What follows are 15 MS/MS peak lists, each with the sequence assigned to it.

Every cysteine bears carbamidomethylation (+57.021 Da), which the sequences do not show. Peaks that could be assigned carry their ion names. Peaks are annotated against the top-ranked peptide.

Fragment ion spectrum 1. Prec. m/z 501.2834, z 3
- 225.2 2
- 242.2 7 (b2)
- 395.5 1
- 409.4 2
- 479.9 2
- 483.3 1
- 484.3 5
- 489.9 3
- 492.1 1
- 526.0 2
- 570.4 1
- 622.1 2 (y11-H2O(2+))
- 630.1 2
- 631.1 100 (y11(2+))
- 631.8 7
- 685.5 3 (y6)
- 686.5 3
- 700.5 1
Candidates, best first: {"LQPLHDLPNVLDK": "90%"}
Bond coverage: 2 of 12
Measured neutral mass: 1500.828 Da

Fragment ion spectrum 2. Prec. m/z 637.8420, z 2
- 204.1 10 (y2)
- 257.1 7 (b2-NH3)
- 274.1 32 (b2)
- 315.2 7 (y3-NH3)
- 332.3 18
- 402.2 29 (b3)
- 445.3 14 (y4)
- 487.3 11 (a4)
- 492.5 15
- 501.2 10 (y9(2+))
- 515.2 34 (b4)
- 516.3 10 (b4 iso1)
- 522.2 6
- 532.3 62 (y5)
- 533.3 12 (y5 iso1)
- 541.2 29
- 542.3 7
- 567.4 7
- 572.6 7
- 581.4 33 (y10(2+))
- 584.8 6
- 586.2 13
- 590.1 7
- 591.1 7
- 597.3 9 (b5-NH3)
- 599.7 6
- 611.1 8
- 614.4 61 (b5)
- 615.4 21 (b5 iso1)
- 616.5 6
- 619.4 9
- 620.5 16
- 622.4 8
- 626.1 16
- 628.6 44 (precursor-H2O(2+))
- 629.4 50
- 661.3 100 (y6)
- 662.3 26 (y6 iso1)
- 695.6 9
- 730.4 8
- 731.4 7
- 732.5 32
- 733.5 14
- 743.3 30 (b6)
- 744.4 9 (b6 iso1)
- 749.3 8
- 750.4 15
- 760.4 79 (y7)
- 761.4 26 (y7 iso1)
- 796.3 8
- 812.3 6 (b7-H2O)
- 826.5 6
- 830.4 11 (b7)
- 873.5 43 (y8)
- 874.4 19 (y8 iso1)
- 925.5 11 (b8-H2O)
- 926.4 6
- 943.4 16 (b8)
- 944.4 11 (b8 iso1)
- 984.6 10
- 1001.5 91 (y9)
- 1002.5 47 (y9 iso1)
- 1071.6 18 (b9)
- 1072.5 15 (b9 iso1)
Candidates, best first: {"LCQLVESLQGK": "99%"}
Bond coverage: 9 of 10
Measured neutral mass: 1273.669 Da

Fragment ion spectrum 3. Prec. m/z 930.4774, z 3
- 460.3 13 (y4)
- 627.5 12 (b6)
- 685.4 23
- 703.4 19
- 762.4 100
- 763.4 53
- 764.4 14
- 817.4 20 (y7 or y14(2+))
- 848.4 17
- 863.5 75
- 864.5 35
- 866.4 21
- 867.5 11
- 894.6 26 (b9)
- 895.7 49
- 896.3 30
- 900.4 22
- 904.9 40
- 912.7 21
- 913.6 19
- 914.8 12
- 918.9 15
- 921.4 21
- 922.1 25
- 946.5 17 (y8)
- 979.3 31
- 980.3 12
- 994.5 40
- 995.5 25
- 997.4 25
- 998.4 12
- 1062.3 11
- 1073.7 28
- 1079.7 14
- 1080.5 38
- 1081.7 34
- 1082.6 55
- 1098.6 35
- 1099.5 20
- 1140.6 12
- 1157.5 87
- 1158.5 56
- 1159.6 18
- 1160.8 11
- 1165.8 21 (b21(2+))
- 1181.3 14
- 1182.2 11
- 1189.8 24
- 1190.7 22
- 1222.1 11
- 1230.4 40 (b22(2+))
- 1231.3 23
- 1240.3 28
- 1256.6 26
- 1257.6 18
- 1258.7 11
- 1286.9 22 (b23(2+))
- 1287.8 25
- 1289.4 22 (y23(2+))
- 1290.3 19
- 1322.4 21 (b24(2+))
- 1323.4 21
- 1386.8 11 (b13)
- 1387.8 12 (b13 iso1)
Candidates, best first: {"IVVVDTPGIFDTELTNEETQQEIAK": "90%"}
Bond coverage: 9 of 24
Protein match: AIG1-type G domain-containing protein (A0A8W8LPY6)
Location: 106-130
Protein's organism: Magallana gigas
Measured neutral mass: 2788.410 Da

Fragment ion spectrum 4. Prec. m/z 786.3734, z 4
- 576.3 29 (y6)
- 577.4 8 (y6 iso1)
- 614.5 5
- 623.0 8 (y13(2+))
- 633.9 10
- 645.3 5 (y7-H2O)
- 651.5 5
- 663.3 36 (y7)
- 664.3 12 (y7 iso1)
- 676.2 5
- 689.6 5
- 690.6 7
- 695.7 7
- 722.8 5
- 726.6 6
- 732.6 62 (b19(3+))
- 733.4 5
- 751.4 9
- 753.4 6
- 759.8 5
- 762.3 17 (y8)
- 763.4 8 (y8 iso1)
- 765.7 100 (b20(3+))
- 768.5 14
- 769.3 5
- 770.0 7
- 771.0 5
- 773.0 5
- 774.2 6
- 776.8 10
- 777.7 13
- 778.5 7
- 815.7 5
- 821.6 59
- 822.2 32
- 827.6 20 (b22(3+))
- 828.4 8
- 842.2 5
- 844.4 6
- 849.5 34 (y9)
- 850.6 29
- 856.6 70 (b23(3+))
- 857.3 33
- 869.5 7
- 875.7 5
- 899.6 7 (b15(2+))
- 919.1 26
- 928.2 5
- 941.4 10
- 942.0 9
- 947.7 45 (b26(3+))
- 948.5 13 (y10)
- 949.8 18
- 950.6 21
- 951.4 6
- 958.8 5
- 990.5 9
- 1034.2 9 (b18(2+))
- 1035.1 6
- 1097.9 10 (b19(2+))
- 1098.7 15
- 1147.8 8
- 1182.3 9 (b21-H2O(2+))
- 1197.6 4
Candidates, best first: {"HETTRFEERPDAVDNTPAQVSVSGESGAR": "90%"}
Bond coverage: 9 of 28
Measured neutral mass: 3141.464 Da

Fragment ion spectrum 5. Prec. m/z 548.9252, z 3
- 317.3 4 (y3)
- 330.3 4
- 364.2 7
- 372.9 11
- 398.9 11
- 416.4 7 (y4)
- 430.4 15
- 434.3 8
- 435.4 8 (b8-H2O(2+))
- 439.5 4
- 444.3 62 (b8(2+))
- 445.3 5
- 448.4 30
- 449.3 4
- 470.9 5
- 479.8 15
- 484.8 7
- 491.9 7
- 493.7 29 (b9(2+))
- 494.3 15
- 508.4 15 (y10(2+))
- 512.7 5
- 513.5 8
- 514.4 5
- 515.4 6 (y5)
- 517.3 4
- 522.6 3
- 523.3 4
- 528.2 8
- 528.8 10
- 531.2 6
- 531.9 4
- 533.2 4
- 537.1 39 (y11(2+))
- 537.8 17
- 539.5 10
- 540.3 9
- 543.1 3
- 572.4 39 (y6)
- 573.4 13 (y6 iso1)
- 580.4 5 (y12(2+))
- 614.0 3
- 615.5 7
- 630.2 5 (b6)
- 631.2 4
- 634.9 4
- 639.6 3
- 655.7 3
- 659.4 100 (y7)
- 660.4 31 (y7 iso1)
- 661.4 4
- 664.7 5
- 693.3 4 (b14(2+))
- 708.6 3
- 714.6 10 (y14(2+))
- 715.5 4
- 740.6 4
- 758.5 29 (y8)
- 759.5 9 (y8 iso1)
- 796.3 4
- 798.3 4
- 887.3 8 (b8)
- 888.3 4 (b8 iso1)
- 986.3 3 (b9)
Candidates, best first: {"CGMHSGPCVSGVVGLK": "99%"}
Bond coverage: 11 of 15
Measured neutral mass: 1643.754 Da

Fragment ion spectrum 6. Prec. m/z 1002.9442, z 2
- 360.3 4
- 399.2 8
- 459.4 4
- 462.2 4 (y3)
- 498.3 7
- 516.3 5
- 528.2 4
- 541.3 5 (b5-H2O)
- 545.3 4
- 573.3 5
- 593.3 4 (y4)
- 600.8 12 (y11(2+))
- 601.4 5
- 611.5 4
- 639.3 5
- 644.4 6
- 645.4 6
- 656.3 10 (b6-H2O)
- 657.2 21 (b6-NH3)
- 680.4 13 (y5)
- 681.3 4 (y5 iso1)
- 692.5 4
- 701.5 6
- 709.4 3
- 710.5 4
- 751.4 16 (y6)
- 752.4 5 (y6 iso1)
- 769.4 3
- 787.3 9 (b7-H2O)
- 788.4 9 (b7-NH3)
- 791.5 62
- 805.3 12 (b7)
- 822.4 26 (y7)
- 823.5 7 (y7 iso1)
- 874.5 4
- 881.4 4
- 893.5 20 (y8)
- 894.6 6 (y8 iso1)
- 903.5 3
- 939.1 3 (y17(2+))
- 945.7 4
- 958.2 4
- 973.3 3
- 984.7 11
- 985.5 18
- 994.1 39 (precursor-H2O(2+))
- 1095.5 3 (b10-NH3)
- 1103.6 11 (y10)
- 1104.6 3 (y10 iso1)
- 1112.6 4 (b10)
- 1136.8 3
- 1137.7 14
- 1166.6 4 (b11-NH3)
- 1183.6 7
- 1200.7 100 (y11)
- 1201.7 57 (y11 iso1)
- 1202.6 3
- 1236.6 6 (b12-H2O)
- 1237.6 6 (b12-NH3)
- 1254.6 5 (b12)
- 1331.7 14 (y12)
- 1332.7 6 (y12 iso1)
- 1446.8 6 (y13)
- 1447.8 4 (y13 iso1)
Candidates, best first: {"QEGEDDMPPLAAASMWTR": "99%"}
Bond coverage: 11 of 17
Protein match: GOLD domain-containing protein (A0A8W8HQU6)
Location: 39-56
Protein's organism: Magallana gigas
Measured neutral mass: 2003.874 Da

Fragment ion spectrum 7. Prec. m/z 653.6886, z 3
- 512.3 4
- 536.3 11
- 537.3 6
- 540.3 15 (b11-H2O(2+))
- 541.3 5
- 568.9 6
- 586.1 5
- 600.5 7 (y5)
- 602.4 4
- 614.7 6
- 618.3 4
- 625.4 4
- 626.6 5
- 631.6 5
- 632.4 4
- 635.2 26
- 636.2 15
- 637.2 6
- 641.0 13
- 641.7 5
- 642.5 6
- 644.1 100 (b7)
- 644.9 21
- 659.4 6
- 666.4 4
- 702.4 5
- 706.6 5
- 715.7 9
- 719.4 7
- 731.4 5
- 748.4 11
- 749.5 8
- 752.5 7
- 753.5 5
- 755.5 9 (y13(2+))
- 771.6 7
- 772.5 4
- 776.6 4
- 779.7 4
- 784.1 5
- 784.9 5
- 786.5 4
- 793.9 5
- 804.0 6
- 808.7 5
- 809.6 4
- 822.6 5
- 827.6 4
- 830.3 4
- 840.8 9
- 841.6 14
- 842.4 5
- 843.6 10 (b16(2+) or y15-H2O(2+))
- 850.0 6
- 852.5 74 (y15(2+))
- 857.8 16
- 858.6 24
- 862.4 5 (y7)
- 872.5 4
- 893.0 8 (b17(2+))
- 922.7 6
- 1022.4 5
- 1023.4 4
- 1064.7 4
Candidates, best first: {"AALPPPPDPLQMMNLVVR": "90%"}
Bond coverage: 6 of 17
Measured neutral mass: 1958.044 Da

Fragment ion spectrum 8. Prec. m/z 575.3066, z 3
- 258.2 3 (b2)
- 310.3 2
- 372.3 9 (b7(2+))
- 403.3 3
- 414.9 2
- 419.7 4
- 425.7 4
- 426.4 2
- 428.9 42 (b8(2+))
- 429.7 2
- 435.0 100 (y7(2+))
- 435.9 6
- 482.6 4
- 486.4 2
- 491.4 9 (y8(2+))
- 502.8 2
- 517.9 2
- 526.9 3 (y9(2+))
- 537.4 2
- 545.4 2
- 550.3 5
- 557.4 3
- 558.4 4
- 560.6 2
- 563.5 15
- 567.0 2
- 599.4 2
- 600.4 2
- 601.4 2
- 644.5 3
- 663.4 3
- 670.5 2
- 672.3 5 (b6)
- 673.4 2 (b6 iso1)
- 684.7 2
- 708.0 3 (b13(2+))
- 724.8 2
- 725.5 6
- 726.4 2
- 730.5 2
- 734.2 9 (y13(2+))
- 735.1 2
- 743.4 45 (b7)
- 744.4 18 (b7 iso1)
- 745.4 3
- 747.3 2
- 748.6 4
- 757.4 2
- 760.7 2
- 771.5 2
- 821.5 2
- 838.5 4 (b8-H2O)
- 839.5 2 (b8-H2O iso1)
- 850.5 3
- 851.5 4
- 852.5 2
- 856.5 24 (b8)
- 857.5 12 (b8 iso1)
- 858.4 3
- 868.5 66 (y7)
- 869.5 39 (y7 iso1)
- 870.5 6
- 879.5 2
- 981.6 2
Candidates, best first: {"AWSEVVAIPSQFVYK": "99%"}
Bond coverage: 5 of 14
Measured neutral mass: 1722.898 Da

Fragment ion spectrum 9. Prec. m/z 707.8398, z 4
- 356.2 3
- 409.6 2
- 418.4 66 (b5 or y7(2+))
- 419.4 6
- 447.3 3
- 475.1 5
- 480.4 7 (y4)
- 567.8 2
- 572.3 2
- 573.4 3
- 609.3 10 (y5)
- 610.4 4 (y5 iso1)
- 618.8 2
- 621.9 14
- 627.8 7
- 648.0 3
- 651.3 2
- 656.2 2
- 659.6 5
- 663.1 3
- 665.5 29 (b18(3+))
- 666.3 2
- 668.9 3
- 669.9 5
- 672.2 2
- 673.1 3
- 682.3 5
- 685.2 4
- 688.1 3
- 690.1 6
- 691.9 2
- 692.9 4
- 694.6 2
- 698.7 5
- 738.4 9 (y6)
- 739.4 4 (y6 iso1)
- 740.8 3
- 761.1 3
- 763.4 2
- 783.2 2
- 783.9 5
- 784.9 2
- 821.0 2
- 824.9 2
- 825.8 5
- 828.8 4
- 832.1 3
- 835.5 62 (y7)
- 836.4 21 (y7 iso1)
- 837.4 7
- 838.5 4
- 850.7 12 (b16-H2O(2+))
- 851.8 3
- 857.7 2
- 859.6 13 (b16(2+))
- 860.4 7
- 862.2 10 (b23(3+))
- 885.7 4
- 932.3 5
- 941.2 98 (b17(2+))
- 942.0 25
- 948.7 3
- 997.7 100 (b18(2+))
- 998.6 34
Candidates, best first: {"SGGDTTKPFRPELEDSYLPEEYAAR": "90%"}
Bond coverage: 7 of 24
Measured neutral mass: 2827.330 Da

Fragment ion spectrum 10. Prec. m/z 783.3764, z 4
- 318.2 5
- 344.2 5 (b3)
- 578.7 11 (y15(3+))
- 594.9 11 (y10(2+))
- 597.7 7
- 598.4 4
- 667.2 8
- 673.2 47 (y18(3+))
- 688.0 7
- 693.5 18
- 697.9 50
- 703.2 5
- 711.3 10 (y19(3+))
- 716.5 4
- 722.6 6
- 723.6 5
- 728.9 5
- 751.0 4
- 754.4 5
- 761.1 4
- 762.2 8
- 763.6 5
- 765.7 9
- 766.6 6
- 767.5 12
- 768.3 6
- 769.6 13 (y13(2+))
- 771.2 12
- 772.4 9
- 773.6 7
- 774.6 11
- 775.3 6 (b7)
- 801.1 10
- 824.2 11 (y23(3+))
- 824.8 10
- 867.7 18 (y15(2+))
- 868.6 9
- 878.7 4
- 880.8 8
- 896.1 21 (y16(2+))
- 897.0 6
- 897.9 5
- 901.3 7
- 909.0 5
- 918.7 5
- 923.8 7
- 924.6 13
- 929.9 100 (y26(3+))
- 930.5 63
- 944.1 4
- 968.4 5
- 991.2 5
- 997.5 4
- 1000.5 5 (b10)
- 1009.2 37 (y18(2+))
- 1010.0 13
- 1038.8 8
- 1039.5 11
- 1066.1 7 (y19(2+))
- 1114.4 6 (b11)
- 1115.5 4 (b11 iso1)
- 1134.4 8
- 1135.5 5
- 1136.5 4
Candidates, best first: {"EDVPGYNGPANPEGPVYSVPVKDNPPHER": "99%"}
Bond coverage: 9 of 28
Measured neutral mass: 3129.476 Da

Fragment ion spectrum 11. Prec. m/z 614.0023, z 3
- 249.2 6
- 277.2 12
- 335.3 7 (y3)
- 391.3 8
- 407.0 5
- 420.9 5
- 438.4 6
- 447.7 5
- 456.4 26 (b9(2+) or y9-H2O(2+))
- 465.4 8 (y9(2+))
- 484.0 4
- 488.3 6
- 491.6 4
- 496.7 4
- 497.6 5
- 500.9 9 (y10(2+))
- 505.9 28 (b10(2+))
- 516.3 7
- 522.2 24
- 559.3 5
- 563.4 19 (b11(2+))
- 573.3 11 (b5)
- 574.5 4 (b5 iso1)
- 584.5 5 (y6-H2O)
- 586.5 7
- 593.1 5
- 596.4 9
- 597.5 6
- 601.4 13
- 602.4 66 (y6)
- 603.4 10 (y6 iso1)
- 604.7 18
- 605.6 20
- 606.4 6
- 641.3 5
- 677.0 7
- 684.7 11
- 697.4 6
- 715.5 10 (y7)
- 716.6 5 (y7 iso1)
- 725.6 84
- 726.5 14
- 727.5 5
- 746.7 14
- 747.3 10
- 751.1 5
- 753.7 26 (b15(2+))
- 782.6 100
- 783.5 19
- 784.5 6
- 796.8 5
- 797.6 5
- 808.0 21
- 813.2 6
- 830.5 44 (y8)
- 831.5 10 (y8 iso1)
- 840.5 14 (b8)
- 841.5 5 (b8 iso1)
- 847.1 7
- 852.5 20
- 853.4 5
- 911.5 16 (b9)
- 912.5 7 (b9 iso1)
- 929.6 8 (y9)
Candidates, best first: {"KGCNLPGIAVDLPAVSTK": "99%"}
Bond coverage: 7 of 17
Measured neutral mass: 1838.985 Da

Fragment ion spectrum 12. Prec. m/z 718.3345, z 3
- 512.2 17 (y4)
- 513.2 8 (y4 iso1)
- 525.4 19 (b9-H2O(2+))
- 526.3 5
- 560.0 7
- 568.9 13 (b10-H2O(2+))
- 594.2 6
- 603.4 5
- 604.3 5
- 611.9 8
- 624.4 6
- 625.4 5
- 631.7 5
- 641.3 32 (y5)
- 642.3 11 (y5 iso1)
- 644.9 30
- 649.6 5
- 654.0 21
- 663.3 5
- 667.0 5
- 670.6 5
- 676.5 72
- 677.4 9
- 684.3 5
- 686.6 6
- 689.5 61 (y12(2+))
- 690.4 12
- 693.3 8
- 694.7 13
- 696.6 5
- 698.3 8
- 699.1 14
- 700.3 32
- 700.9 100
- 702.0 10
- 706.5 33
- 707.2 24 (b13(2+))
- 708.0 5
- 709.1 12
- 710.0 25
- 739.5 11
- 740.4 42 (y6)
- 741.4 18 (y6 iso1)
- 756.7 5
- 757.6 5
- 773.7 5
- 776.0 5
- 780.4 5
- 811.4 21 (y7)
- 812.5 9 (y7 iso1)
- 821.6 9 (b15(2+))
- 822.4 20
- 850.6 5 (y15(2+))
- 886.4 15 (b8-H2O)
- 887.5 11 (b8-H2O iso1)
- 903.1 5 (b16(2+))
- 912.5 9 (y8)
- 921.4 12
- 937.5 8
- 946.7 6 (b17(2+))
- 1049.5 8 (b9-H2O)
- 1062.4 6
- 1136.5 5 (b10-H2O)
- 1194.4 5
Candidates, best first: {"EPVQNHAQYSSTAVEYSSR": "99%"}
Bond coverage: 9 of 18
Measured neutral mass: 2151.982 Da

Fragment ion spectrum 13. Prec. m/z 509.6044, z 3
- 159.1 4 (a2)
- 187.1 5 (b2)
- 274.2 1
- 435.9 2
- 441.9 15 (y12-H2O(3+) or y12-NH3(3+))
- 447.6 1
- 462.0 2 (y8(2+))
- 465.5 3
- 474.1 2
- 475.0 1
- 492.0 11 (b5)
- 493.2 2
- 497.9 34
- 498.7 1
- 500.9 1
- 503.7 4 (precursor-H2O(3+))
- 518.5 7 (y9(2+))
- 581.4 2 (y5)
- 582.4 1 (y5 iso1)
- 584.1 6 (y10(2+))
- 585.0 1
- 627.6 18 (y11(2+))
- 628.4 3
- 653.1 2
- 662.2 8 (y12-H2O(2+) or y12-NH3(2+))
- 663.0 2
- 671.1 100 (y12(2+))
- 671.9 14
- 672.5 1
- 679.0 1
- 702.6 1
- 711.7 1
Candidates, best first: {"DASSMINNLLHALK": "90%"}
Bond coverage: 6 of 13
Measured neutral mass: 1525.791 Da

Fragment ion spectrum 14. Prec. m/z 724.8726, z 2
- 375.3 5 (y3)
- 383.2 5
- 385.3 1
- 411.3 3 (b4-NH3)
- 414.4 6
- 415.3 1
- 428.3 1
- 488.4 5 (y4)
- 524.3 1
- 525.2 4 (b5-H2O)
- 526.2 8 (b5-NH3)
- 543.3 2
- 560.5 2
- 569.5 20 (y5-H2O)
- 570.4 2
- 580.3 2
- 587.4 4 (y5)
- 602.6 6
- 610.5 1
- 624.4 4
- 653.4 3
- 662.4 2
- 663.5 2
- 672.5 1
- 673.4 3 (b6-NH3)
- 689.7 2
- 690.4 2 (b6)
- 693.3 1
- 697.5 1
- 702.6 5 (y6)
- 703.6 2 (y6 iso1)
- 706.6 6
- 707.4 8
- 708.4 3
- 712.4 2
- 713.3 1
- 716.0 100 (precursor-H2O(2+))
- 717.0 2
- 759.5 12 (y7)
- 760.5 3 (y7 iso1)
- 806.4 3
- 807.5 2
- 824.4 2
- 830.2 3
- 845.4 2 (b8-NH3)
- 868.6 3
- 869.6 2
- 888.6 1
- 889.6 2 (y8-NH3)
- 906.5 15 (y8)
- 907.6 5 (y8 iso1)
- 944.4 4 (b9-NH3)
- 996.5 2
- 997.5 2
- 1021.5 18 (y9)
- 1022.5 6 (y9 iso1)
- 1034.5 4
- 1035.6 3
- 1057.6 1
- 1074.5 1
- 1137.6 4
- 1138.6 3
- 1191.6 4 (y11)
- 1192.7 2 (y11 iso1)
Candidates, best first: {"QEGIDFGDVLSLR": "99%"}
Bond coverage: 8 of 12
Measured neutral mass: 1447.731 Da

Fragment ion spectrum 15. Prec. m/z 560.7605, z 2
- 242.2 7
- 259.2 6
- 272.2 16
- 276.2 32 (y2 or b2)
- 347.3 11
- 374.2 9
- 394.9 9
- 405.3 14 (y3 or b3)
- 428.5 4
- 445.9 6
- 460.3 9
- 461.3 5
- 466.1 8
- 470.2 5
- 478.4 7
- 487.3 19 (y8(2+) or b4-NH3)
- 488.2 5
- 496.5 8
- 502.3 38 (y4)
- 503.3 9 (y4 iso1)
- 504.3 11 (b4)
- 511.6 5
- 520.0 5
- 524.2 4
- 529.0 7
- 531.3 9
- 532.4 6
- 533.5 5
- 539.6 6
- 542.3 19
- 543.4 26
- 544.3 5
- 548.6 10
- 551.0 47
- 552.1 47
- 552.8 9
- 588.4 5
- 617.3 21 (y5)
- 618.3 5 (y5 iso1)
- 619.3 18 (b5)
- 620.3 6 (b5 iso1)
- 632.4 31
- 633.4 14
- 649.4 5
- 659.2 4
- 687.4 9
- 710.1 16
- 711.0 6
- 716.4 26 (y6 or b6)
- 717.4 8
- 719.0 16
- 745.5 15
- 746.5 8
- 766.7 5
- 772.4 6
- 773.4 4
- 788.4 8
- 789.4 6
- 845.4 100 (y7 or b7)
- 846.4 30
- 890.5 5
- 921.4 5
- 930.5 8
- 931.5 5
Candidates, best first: {"FQEVDPEEK": "99%"}
Bond coverage: 2 of 8
Measured neutral mass: 1119.506 Da

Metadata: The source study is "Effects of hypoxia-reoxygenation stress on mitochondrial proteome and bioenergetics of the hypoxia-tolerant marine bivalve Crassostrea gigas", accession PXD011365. Source organism: Magallana gigas. The proteins were cleaved with trypsin. Fragment m/z values are accurate only to about 0.5.